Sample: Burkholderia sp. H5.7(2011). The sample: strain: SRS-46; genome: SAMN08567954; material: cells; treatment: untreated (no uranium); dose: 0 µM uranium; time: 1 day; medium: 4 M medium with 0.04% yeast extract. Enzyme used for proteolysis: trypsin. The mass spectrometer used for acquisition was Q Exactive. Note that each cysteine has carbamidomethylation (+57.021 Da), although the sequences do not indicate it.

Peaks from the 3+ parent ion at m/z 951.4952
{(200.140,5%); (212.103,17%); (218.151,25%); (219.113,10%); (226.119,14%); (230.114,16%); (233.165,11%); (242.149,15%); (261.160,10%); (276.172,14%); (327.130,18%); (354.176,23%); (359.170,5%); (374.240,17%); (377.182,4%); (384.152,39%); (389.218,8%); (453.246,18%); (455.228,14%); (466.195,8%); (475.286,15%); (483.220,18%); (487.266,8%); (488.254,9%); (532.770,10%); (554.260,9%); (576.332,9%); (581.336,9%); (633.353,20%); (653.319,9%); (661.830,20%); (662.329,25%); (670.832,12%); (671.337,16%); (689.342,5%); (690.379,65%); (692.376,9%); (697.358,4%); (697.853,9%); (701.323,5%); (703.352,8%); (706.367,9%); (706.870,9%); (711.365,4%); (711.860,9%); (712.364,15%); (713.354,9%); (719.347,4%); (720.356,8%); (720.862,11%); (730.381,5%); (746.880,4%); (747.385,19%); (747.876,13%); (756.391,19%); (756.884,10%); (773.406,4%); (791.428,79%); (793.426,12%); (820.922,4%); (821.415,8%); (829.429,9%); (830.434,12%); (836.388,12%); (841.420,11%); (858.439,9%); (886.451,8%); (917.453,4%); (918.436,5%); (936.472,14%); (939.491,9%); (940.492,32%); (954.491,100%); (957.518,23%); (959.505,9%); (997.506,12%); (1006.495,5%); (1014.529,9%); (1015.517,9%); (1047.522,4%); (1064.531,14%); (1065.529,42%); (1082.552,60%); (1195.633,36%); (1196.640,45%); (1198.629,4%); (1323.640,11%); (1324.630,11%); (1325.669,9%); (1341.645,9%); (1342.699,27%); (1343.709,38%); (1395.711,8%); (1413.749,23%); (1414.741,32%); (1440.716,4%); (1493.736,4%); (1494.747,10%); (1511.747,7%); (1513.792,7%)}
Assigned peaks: y2 +AK at 218.15, y4 +GV at 374.24, y5 +T at 475.29, y6 +T at 576.33, y7 +G at 633.35, y8 +G at 690.38, y9 +T at 791.43, y10 +Y at 954.49, y11 +Q at 1082.55, y12 +L at 1195.63, y13 +F at 1342.70, y14 +A at 1413.75, b8 at 957.52, b9 +G at 1014.53, b12 2+ +PND at 670.83, b13 2+ +V at 720.36, b15 2+ +AF at 829.43, y2-H2O at 200.14, y9-H2O at 773.41, y10-H2O at 936.47, y11-H2O at 1064.53, y11-NH3 at 1065.53, y11-H2O 2+ at 532.77, y13-NH3 at 1325.67, y14-H2O at 1395.71, b8-H2O at 939.49, b8-NH3 at 940.49, b9-NH3 at 997.51, b12-NH3 at 1323.64, b12-H2O 2+ at 661.83, b12-NH3 2+ at 662.33, b13-H2O 2+ at 711.37, b13-NH3 2+ at 711.86, b14-NH3 at 1493.74, b14-H2O 2+ at 746.88, b14-NH3 2+ at 747.39, b15-NH3 2+ at 820.92, internal PN at 212.10, internal AF at 219.11, internal PQ at 226.12, internal QT at 230.11, internal FL-CO at 233.17, internal LQ at 242.15, internal FL at 261.16, internal PND at 327.13, internal GPND at 384.15, internal FLQ at 389.22, internal AFK(carb)P at 487.27, b12 2+ isotope at 671.34, b13-NH3 2+ isotope at 712.36, b13 2+ isotope at 720.86, y12 isotope at 1196.64, y13 isotope at 1343.71, y14 isotope at 1414.74
Proposed peptides:
1) QAFK(carb)PQTLGPNDVAFLQYTGGTTGVAK, low
2) (carb)-QAFKPQTLGPNDVAFLQYTGGTTGVAK, very low